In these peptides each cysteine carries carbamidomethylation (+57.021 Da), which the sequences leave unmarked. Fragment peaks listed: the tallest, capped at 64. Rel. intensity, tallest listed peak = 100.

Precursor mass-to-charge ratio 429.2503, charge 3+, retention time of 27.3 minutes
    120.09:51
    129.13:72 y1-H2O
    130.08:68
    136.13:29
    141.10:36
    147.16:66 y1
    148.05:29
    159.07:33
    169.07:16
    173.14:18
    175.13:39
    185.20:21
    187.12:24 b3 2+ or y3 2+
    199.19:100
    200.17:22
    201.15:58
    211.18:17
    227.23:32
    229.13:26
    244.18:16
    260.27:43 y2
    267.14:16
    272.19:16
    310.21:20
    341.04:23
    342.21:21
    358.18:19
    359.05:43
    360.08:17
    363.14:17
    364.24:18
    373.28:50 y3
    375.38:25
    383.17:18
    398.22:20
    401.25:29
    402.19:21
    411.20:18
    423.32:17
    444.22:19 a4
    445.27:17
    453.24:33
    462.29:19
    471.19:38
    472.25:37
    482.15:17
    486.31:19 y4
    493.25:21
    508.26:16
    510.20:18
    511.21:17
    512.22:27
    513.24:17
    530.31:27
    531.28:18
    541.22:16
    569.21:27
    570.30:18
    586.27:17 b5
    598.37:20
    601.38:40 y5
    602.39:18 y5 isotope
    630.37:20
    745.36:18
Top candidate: KEDVNVDILLK
Probability correct: 0.99
Formula: C57H100N14O19
Calculated mass: 1284.7289 Da
Matched intensity: 21%
Protein match: Histidine kinase (Nmar_0920, A9A2A5)
Precursor neutral mass: 1284.729 Da

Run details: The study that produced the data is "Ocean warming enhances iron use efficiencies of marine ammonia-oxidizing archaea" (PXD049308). Sample organism: Nitrosopumilus maritimus SCM1. Enzyme used for proteolysis: trypsin. Spectra were acquired on Orbitrap Fusion. Fragment masses are of low resolution, good to about 0.5 m/z.